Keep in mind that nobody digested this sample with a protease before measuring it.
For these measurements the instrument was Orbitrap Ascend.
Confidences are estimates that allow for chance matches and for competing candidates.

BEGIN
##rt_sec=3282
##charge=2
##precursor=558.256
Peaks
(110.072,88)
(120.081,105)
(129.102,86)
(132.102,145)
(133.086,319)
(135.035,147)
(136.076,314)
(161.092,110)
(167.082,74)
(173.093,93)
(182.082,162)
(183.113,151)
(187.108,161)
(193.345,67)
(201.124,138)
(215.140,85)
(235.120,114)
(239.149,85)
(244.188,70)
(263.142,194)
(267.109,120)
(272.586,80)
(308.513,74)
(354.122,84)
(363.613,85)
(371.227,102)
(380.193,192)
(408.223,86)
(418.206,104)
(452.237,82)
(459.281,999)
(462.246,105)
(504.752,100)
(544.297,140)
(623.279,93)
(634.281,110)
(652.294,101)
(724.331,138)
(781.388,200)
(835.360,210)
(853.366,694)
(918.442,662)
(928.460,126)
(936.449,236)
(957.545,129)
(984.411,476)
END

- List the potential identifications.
    EHIQDTEMI 0.99

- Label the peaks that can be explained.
  imm H 110.07
y(1) 132.10
y(2) 263.14
b(2) 267.11
b(3) 380.19
b(5) 623.28
b(6) 724.33
b(7)-H2O 835.36
b(7) 853.37
b(8) 984.41

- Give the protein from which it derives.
  Rhotekin (RTKN, Q9BST9), residues 157 to 165.

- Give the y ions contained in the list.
  y1 and y2.